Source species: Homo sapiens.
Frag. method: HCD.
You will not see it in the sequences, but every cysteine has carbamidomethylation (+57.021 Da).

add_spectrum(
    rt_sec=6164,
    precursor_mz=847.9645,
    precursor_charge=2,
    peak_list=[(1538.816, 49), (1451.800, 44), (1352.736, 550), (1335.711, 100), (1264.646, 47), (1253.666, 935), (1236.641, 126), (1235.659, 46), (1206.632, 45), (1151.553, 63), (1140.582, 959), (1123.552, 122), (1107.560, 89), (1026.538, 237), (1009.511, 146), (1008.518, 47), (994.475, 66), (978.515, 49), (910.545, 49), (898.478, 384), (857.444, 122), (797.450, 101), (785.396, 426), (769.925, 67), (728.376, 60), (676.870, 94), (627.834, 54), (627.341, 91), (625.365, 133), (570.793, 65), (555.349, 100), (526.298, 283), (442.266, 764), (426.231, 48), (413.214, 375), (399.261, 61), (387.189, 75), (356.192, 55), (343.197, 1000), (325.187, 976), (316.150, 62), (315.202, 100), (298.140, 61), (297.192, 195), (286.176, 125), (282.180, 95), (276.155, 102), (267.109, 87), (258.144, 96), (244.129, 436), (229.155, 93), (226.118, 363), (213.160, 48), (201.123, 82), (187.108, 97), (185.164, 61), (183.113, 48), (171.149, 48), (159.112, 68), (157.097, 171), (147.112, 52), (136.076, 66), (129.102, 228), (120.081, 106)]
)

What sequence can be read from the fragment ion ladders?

The precursor m/z of 847.9645 at charge 2+ translates to a neutral mass of 1693.914 Da.

y-ion series, C-terminus onward, starting at 19.018 (water plus a proton):
y1 147.112: +128.094 = K
y2 276.155: +129.043 = E
y3 413.214: +137.059 = H
y4 526.298: +113.084 = L/I
y5 625.365: +99.067 = V
y6 785.396: +160.031 = C(+57.02)
y7 898.478: +113.082 = L/I
y8 1026.538: +128.060 = Q
y9 1140.582: +114.044 = N
y10 1253.666: +113.084 = L/I
y11 1352.736: +99.070 = V
y12 1451.800: +99.064 = V
From the final y ion to the full peptide (MH+): 243.12 = tentatively D + K, or R + S, order unknown

b ladder, read from the N-terminal end, beginning with a proton (1.007):
b? 157.097: +156.090 = tentatively R, or G + V, order unknown
b? 244.129: +87.032 = S
b? 343.197: +99.068 = V
b? 442.266: +99.069 = V
b? 555.349: +113.083 = L/I
b? 797.450: +242.101 = tentatively N + Q, order unknown

Partial sequence: <gap 156.090>SVVLNQLCVLHEK. Read L as L or I.

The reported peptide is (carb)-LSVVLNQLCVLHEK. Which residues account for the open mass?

156.090 = (carb)-L (calculated 156.090)
Total: 1693.919 Da calculated, 1693.914 Da from the precursor.

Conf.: confident, 99%
Explained peaks:
147.112  y1
276.155  y2
413.214  y3
526.298  y4
625.365  y5
785.396  y6
898.478  y7
1026.538  y8
1140.582  y9
570.793  y9++
1253.666  y10
627.341  y10++
1352.736  y11
676.870  y11++
1451.800  y12
769.925  y13++
157.097  b1
244.129  b2
343.197  b3
442.266  b4
555.349  b5
797.450  b7
258.144  y2-H2O
1009.511  y8-NH3
1123.552  y9-NH3
1235.659  y10-H2O
1236.641  y10-NH3
1335.711  y11-NH3
226.118  b2-H2O
325.187  b3-H2O
129.102  a1
315.202  a3
159.112  internal-SV-CO
185.164  internal-VL-CO
187.108  internal-SV
213.160  internal-VL
267.109  internal-HE
286.176  internal-SVV
356.192  internal-LNQ
399.261  internal-SVVL